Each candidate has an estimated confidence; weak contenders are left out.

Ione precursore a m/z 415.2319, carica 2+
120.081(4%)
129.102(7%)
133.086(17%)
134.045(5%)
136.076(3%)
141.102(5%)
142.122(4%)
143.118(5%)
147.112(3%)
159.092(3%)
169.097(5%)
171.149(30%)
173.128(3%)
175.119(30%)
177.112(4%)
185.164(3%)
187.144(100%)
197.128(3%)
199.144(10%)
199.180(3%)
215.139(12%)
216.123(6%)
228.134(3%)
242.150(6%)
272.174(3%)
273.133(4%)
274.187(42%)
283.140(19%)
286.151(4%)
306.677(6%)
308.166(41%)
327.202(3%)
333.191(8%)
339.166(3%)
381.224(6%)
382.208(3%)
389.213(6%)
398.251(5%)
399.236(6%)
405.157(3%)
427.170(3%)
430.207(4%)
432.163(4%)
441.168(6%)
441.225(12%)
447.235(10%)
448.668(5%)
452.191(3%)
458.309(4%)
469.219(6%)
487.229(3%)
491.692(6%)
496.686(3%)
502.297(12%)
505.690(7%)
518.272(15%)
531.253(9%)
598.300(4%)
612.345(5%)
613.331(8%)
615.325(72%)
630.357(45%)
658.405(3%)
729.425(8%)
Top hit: TIPANWK
Match probability: 0.98
Formula: C39H60N10O10; Theoretical neutral mass: 828.4494 Da; Error: -0.2 ppm; Share of listed intensity explained: 45%; Backbone bonds with an ion: 5 of 6; Protein: AT-rich interactive domain-containing protein 4B (ARID4B, Q4LE39); Location: 260-266; Measured neutral mass: 828.449 Da; Residues the ladder does not order: T1-I2
Peak identities:
187.14	a(2)
615.33	y(5)
308.17	y(5)^2
283.14	int PAN
518.27	y(4)
215.14	b(2)
447.24	y(3)
333.19	y(2)
129.10	y(1)-H2O
469.22	int PANW
598.30	y(5)-NH3
430.21	y(3)-NH3
159.09	immonium W
147.11	y(1)
197.13	b(2)-H2O

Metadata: Source organism: Homo sapiens. The proteins were cleaved with trypsin. Method used for fragmentation: HCD.